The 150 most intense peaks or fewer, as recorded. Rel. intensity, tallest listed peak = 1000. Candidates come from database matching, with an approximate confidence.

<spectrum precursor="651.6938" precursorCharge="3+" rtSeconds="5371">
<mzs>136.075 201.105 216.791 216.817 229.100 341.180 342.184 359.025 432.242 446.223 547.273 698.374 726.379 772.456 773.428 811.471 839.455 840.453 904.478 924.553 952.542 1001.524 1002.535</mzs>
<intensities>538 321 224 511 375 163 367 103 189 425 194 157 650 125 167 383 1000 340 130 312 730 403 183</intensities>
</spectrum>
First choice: TEREPIIIPMILTPDKS
Conf.: 0.90
Share of listed intensity explained: 72%; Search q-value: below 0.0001; Protein match: Ribonuclease J (rnj, A0AAX1K145); Species: Streptococcus mutans; Measured neutral mass: 1952.060 Da; Residues the ladder does not order: T1-I6, P14-S17
Annotated peaks: y4 = 446.223, y5 +T = 547.273, y7 +IL = 773.428, y8 +M = 904.478, y9 +P = 1001.524, b6 = 726.379, b7 +I = 839.455, b8 +I = 952.542, a8 = 924.553, internal-PM-28 = 201.105, internal-PM = 229.100, internal-PDK = 341.180, internal-IPM = 342.184, b7 isotope = 840.453, y9 isotope = 1002.535

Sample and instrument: Origin (species): Streptococcus mutans serotype C. Experimental condition: material: cytoplasmic membrane; medium: Terleckyj defined medium; genotype: sfp deletion. The sample was digested using trypsin. Instrument = Q Exactive HF.